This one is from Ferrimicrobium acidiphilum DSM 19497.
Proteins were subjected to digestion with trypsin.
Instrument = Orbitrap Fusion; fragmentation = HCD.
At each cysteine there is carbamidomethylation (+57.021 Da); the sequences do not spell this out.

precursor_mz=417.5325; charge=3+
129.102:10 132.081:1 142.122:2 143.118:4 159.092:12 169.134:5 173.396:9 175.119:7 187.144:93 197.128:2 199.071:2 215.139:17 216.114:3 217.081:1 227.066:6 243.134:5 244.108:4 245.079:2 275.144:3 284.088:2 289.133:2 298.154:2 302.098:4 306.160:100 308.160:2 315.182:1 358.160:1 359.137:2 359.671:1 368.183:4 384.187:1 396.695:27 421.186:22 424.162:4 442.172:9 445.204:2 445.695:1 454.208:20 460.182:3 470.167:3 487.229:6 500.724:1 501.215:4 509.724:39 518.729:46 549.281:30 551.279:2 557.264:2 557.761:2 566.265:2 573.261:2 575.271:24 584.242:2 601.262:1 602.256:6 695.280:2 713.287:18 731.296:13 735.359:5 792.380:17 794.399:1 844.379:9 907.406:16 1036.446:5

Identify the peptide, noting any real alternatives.
TLEDGWKDMR (confident, 99%)

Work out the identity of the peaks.
| m/z | ion |
|---|---|
| 175.119 | y1 |
| 306.160 | y2 |
| 421.186 | y3 |
| 549.281 | y4 |
| 275.144 | y4++ |
| 735.359 | y5 |
| 368.183 | y5++ |
| 792.380 | y6 |
| 396.695 | y6++ |
| 907.406 | y7 |
| 454.208 | y7++ |
| 1036.446 | y8 |
| 518.729 | y8++ |
| 575.271 | y9++ |
| 215.139 | b2 |
| 289.133 | y2-NH3 |
| 359.671 | y5-NH3++ |
| 445.204 | y7-H2O++ |
| 445.695 | y7-NH3++ |
| 509.724 | y8-H2O++ |
| 566.265 | y9-H2O++ |
| 197.128 | b2-H2O |
| 187.144 | a2 |
| 216.114 | internal-GW-CO |
| 217.081 | internal-ED-CO |
| 227.066 | internal-ED-H2O |
| 243.134 | internal-LE |
| 244.108 | internal-GW |
| 245.079 | internal-ED |
| 284.088 | internal-EDG-H2O |
| 302.098 | internal-EDG |
| 315.182 | internal-WK |
| 358.160 | internal-LED |
| 359.137 | internal-DGW |
| 487.229 | internal-DGWK |
| 159.092 | imm W |

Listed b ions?
b2.

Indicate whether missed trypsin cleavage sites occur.
The enzyme failed to cut after K7, giving a count of 1.

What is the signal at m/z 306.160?
m/z 306.160 is identified as y2, representing the last 2 residues (MR), charge 1+.

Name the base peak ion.
m/z 306.160 is labelled y2, which refers to the last 2 residues (MR), charge 1+.